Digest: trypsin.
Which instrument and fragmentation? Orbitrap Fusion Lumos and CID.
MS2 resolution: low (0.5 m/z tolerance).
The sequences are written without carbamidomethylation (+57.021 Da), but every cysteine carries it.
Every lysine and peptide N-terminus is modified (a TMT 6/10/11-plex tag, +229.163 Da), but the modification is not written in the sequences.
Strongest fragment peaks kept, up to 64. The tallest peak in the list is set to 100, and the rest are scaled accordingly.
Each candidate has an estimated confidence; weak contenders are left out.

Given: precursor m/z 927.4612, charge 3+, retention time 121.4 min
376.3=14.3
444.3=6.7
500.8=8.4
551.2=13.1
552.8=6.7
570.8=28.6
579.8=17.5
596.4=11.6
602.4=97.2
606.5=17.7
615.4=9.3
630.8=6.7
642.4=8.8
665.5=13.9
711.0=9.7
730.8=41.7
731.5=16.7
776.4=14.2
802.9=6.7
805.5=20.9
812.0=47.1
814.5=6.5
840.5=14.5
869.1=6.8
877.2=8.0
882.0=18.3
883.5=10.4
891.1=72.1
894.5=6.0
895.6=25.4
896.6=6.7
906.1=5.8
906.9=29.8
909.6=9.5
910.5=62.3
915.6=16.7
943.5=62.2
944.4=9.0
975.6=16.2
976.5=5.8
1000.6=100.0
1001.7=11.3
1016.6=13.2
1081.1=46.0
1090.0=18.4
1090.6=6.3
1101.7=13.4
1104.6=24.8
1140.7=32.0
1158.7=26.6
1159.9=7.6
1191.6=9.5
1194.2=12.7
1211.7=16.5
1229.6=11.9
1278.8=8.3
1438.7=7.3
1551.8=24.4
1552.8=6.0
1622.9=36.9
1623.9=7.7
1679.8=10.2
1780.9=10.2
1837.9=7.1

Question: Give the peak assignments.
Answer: y(1) (376.3) | y(3) (602.4) | y(4) (731.5) | y(6) (943.5) | y(7) (1000.6) | y(7)(2+) (500.8) | y(8) (1101.7) | y(9) (1158.7) | y(9)(2+) (579.8) | y(10) (1229.6) | y(10)(2+) (615.4) | b(2) (444.3) | b(4) (642.4) | b(5) (805.5) | b(7) (975.6) | b(8) (1104.6) | b(8)(2+) (552.8) | b(9) (1191.6) | b(9)(2+) (596.4) | b(10) (1278.8) | b(11) (1438.7) | b(12) (1551.8) | b(12)(2+) (776.4) | b(13) (1622.9) | b(13)(2+) (812.0) | b(14) (1679.8) | b(14)(2+) (840.5) | b(15) (1780.9) | b(15)(2+) (891.1) | b(16) (1837.9) | b(19)(2+) (1090.0) | y(9)-H2O (1140.7) | y(10)-H2O (1211.7) | y(15)-H2O(2+) (894.5) | b(11)-H2O(2+) (711.0) | b(13)-H2O(2+) (802.9) | b(15)-H2O(2+) (882.0) | b(16)-H2O(2+) (910.5) | b(18)-H2O(2+) (1016.6) | b(19)-H2O(2+) (1081.1) | b(21)-H2O(2+) (1194.2) | y(6) isotope (944.4) | b(7) isotope (976.5) | y(7) isotope (1001.7) | b(12) isotope (1552.8) | b(13) isotope (1623.9)

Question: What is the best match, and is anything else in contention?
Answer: VDPTYGLESSCIAGTGPDEPEK, probability 99%

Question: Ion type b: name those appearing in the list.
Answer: b2, b4, b5, b7, b8, b9, b10, b11, b12, b13, b14, b15, b16 and b19.